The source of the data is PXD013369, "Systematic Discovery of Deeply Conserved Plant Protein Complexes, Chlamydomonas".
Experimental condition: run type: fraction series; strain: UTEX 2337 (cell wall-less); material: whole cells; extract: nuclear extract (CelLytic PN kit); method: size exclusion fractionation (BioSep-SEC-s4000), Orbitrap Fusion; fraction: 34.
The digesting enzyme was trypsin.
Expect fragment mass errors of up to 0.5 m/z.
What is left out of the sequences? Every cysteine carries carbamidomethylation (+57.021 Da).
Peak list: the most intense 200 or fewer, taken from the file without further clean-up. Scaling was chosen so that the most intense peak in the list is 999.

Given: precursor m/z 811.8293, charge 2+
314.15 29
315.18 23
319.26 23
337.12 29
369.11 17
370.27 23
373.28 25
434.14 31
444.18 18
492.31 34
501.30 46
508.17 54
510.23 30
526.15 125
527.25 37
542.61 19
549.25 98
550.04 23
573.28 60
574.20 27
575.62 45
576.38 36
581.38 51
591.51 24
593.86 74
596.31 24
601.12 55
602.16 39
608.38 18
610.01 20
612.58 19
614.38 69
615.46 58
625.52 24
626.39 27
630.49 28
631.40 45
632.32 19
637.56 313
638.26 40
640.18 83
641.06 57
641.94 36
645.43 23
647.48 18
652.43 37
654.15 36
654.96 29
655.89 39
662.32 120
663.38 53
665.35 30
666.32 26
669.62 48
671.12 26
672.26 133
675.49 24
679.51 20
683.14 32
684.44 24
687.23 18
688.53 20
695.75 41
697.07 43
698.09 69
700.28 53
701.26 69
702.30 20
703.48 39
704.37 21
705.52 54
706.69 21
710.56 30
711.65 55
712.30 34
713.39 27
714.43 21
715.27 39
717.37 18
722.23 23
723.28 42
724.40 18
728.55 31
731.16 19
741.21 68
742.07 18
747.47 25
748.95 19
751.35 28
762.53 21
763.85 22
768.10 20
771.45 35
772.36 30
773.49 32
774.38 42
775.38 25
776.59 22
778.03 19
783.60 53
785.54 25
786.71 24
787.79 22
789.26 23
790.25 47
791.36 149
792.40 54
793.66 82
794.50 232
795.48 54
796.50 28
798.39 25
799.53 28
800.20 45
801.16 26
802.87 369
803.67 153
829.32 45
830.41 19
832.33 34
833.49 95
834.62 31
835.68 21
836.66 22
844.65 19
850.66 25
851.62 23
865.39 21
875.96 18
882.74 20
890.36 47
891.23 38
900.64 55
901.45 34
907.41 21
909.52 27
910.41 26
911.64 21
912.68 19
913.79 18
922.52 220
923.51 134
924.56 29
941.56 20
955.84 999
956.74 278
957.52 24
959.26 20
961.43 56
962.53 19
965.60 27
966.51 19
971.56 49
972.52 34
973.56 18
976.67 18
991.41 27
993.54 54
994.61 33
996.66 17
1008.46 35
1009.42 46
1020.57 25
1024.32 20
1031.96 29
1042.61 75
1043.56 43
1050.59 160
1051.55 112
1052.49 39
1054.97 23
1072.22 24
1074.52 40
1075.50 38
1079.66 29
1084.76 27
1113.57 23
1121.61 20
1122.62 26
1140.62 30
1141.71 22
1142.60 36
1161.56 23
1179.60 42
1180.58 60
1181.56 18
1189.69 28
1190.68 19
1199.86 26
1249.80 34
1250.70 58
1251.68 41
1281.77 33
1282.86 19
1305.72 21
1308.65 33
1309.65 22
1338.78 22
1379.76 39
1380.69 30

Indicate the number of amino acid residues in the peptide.
Length: 15 residues.

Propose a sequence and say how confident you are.
AEDQEGAMELDDSGR (confidence 99%)

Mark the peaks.
| m/z | ion |
|---|---|
| 319.26 | y3 |
| 434.14 | y4 |
| 526.15 | y10 2+ |
| 549.25 | y5 |
| 573.28 | b5 |
| 574.20 | b5 iso1 |
| 662.32 | y6 |
| 663.38 | y6 iso1 |
| 701.26 | b7 |
| 702.30 | b7 iso1 |
| 791.36 | y7 |
| 792.40 | y7 iso1 |
| 802.87 | prec-H2O 2+ |
| 832.33 | b8 |
| 922.52 | y8 |
| 923.51 | y8 iso1 |
| 961.43 | b9 |
| 962.53 | b9 iso1 |
| 1050.59 | y10 |
| 1051.55 | y10 iso1 |
| 1074.52 | b10 |